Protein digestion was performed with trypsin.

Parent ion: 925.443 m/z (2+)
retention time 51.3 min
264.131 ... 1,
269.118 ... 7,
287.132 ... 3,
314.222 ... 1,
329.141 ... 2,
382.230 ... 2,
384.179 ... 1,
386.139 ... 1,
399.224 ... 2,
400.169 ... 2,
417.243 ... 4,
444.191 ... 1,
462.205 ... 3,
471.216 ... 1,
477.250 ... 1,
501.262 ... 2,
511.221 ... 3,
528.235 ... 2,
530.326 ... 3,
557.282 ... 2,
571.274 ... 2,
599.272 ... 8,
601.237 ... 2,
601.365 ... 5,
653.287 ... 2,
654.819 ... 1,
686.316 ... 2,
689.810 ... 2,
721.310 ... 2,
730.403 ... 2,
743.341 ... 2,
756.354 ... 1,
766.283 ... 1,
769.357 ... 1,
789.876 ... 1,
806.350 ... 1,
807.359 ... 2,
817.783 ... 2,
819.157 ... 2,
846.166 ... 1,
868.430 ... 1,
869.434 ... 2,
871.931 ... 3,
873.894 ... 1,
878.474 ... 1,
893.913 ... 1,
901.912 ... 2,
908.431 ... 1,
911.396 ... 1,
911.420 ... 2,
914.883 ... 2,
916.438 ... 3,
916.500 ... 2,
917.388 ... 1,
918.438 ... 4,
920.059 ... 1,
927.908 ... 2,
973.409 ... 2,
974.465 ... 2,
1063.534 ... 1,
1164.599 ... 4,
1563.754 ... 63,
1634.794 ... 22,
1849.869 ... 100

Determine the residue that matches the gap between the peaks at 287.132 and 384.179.
The gap is 97.047, which matches proline (P), residue mass 97.053.

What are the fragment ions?
mz,ion
417.243,y3
530.326,y4
601.365,y5
730.403,y6
1063.534,y9
1563.754,y15
1634.794,y16
868.430,y17(2+)
287.132,b3
384.179,b4
471.216,b5
528.235,b6
599.272,b7
686.316,b8
973.409,b11
269.118,b3-H2O
916.438,precursor-H2O(2+)
1849.869,precursor

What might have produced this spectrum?
1) (cam)-GTAPSGASTGEFEALELR (fairly confident)

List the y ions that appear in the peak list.
y3, y4, y5, y6, y9, y15, y16 and y17.

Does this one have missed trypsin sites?
Zero.